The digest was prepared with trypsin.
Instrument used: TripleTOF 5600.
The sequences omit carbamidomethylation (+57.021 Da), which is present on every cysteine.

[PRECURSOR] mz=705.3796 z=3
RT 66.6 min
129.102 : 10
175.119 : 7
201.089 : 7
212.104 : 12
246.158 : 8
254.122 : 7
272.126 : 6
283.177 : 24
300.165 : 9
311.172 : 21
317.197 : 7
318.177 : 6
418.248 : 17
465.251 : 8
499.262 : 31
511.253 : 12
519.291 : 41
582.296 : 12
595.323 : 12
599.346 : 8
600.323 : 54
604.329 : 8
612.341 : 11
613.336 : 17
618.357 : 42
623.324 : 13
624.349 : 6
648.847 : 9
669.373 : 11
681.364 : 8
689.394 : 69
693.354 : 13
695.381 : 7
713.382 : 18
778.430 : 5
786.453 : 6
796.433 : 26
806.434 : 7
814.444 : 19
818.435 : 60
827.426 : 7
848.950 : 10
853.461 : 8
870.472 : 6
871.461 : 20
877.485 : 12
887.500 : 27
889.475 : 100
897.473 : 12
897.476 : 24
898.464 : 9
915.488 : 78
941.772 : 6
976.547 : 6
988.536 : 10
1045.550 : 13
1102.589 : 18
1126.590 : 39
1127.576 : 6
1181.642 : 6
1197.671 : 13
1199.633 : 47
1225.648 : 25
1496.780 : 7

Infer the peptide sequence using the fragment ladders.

Precursor m/z 705.3796 at 3+ works out to 2113.117 Da neutral mass.

y series, read from the C-terminus, beginning at water plus a proton (19.018):
y1 175.119: +156.101 = R
y2 246.158: +71.039 = A
y3 317.197: +71.039 = A
y4 418.248: +101.051 = T
y5 519.291: +101.043 = T
y6 618.357: +99.066 = V
y7 689.394: +71.037 = A
y8 818.435: +129.041 = E
y9 889.475: +71.040 = A
y10 988.536: +99.061 = V
y11 1045.550: +57.014 = G
y12 1102.589: +57.039 = G
y13 1199.633: +97.044 = P
From the last y ion up to MH+: 914.49 = a stretch that the mass alone does not identify

b series | from N-terminus | start H+ (1.007):
b? 499.262: +498.255 = a stretch that the mass alone does not identify
b? 612.341: +113.079 = L/I
b? 713.382: +101.041 = T
b? 814.444: +101.062 = T
b? 915.488: +101.044 = T
b? 1126.590: +211.102 = a mass that would fit N + P
b? 1225.648: +99.058 = V
b? 1496.780: +271.132 = a mass that would fit D + R

Combined: <498.255>LTTTPGGVAEAVTTAAR. These steps give only the mass of each gap. Read L as L or I.

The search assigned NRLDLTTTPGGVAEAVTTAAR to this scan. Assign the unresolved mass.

Gap 498.255 -> NRLD (498.255)
Peptide mass: 2113.113 Da (calculated).

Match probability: 99%
Identified fragments: 175.119 y1+ | 246.158 y2+ | 317.197 y3+ | 418.248 y4+ | 519.291 y5+ | 618.357 y6+ | 689.394 y7+ | 818.435 y8+ | 889.475 y9+ | 988.536 y10+ | 1045.550 y11+ | 1102.589 y12+ | 1199.633 y13+ | 600.323 y13++ | 499.262 b4+ | 612.341 b5+ | 713.382 b6+ | 814.444 b7+ | 915.488 b8+ | 1126.590 b11+ | 1225.648 b12+ | 613.336 b12++ | 648.847 b13++ | 1496.780 b15+ | 848.950 b17++ | 300.165 y3-NH3+ | 871.461 y9-H2O+ | 1181.642 y13-H2O+ | 254.122 b2-NH3+ | 595.323 b5-NH3+ | 695.381 b6-H2O+ | 796.433 b7-H2O+ | 897.476 b8-H2O+ | 898.464 b8-NH3+ | 604.329 b12-H2O++ | 786.453 a7+ | 887.500 a8+ | 212.104 PGG internal | 272.126 AEA internal | 311.172 PGGV internal | 511.253 PGGVAE internal